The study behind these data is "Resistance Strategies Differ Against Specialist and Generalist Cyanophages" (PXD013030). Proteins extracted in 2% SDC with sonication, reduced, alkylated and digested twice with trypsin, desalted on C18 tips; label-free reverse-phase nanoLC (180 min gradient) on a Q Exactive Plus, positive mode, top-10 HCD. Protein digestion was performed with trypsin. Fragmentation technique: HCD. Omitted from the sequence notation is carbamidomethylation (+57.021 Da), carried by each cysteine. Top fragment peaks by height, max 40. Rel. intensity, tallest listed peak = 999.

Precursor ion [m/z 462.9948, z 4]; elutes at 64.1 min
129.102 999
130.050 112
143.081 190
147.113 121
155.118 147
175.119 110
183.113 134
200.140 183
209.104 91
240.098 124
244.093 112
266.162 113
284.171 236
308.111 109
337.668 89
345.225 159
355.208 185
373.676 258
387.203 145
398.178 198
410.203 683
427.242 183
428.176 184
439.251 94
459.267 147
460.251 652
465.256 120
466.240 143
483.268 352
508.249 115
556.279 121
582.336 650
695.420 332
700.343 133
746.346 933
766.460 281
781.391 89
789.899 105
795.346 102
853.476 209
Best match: AAKPSQDQEQALVQAHK (prob. 99%)
Calculated mass: 1847.9490 Da
Intensity explained: 44%
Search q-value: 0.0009
Measured neutral mass: 1847.950 Da
Cleavage: one end was not made by the enzyme
Labelled peaks: y1-H2O 129.102; b2 143.081; y1 147.113; y2-H2O 266.162; y2 284.171; y3 355.208; internal-PSQD 428.176; y8-NH3(2+) 439.251; y4-H2O 465.256; y4-NH3 466.240; y4 483.268; y5 582.336; y6 695.420; y7 766.460; y14-NH3(2+) 781.391; y14(2+) 789.899